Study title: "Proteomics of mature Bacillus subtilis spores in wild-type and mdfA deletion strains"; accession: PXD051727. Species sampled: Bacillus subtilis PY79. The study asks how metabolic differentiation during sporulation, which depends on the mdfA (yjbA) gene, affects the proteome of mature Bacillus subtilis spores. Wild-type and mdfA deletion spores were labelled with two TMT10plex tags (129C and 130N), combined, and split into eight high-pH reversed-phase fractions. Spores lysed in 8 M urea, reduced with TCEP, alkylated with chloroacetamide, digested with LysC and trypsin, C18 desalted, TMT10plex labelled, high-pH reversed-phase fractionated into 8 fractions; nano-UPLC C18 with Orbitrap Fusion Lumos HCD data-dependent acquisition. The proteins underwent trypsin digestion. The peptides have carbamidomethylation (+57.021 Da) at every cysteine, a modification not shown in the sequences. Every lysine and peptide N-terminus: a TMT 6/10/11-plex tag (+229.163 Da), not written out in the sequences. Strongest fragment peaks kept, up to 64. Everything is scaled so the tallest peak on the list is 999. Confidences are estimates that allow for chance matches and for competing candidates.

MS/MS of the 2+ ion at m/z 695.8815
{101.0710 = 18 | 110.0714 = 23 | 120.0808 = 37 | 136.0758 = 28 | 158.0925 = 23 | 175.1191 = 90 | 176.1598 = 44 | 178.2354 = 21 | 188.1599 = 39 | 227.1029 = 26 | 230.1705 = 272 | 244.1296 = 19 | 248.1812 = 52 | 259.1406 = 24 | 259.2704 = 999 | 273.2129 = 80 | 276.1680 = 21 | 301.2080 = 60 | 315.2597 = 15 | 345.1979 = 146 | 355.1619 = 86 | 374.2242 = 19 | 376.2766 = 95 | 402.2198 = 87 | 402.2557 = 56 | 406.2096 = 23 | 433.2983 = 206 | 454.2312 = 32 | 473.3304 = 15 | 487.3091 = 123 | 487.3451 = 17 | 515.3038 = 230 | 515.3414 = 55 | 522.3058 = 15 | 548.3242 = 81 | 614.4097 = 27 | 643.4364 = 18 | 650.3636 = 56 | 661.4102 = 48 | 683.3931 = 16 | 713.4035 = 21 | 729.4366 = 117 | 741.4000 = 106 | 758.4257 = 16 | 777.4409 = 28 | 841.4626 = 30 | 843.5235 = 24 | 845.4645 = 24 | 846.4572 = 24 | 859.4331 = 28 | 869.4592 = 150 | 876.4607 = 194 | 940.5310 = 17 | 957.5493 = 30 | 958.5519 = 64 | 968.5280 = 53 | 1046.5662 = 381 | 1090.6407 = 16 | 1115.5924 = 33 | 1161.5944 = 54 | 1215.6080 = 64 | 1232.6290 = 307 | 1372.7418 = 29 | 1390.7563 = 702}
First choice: DGLPEQVFTR
Conf.: very strong
Also possible: n/a
Formula: C59[13C]4H100N15[15N]O19
Calculated monoisotopic mass: 1389.7455 Da
Mass error: +2.1 ppm
Share of listed intensity explained: 52%
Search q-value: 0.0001
Source protein: Uncharacterized protein YkgA (ykgA, O34497)
Protein positions: 80-89
Organism: Bacillus subtilis
Residues the ladder does not order: P4-E5
Fragment assignments: 101.07 Q immonium | 120.08 F immonium | 158.09 y1-NH3 | 175.12 y1 | 230.17 intact tag | 259.14 y2-NH3 | 276.17 y2 | 345.20 b1 | 355.16 internal PEQ | 374.22 a2 | 402.22 b2 | 406.21 y3-NH3 | 454.23 internal PEQV | 487.31 a3 | 515.30 b3 | 522.31 y4 | 650.36 y5 | 713.40 a5 | 741.40 b5 | 841.46 a6 | 859.43 y7-NH3 | 869.46 b6 | 876.46 y7 | 940.53 a7 | 968.53 b7 | 1046.57 y9 | 1115.59 b8 | 1390.76 prec